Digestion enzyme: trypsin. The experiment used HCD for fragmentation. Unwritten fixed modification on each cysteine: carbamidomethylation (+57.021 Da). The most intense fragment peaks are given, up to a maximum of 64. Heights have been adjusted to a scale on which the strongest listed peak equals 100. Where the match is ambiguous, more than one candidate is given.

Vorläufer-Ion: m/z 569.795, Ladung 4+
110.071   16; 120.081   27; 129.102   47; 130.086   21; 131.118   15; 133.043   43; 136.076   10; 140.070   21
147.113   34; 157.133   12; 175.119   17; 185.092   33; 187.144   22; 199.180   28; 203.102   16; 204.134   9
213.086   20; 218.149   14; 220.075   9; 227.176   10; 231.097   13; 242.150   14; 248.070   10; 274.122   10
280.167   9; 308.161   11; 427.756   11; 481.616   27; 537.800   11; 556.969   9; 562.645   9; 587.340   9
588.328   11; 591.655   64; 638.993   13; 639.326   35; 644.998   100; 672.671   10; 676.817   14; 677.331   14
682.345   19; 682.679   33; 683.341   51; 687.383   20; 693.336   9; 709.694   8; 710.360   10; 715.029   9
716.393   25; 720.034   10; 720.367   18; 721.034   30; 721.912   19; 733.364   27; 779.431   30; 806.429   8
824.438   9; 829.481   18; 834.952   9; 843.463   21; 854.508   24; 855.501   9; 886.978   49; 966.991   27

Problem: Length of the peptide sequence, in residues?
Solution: Residue count: 19.

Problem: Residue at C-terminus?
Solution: Lysine (K).

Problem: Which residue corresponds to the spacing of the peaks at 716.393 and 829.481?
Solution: With a residue mass of 113.084, leucine or isoleucine (L/I) matches the gap of 113.088.

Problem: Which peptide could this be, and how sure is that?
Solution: ETICSQDERISKLEQQLAK
ID confidence: secure

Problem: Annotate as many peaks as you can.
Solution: 147.113 is y1 +K | 218.149 is y2 +A | 716.393 is y6 | 829.481 is y7 +L | 721.912 is y12++ | 481.616 is y12+++ | 779.431 is y13++ +D | 843.463 is y14++ +Q | 562.645 is y14+++ | 886.978 is y15++ +S | 591.655 is y15+++ | 966.991 is y16++ +C | 644.998 is y16+++ | 231.097 is b2 +ET | 129.102 is y1-H2O | 130.086 is y1-NH3 | 834.952 is y14-NH3++ | 213.086 is b2-H2O | 203.102 is a2 | 133.043 is Imm-C(cam)

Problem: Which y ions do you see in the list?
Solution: y1, y2, y6, y7, y12, y13, y14, y15 and y16.

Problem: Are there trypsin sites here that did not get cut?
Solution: Total missed: 2 (after R9 and K12).